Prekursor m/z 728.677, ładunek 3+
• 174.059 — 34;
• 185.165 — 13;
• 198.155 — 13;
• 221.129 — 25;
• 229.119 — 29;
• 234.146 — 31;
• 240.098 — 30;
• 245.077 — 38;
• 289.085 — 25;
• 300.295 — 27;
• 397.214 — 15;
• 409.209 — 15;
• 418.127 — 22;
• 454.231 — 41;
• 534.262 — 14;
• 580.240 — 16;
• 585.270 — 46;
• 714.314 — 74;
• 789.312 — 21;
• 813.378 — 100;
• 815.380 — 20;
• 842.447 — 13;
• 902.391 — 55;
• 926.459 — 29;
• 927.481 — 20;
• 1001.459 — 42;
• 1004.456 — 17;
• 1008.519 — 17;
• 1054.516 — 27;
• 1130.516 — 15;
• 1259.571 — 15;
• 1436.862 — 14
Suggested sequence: [+42.0106]-MDEENKLVEQLVEMGYSK
Confidence: secure
Modified residues: acetylation on the N-terminus; Molecular formula: C93H150N22O34S2; Intensity explained: 70%; Bond coverage: 14 of 17; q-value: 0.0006; Organism: Plasmodium falciparum; Precursor neutral mass: 2183.009 Da; Residues the ladder does not order: E4-K6, S17-K18
Explained peaks: 174.06 is b1+ | 229.12 is internal-VE | 234.15 is y2+ | 245.08 is internal-DE | 289.09 is b2+ | 397.21 is y3+ | 418.13 is b3+ | 454.23 is y4+ | 585.27 is y5+ | 714.31 is y6+ | 789.31 is b6+ | 813.38 is y7+ | 902.39 is b7+ | 926.46 is y8+ | 1001.46 is b8+ | 1054.52 is y9+ | 1130.52 is b9+

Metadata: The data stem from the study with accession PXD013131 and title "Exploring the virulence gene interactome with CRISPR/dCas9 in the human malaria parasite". The sample derives from Plasmodium falciparum 3D7. Recorded for this sample: strain: 3D7. Digestion of the proteins employed trypsin. The instrument in this experiment was Q Exactive HF-X; ions were fragmented by HCD.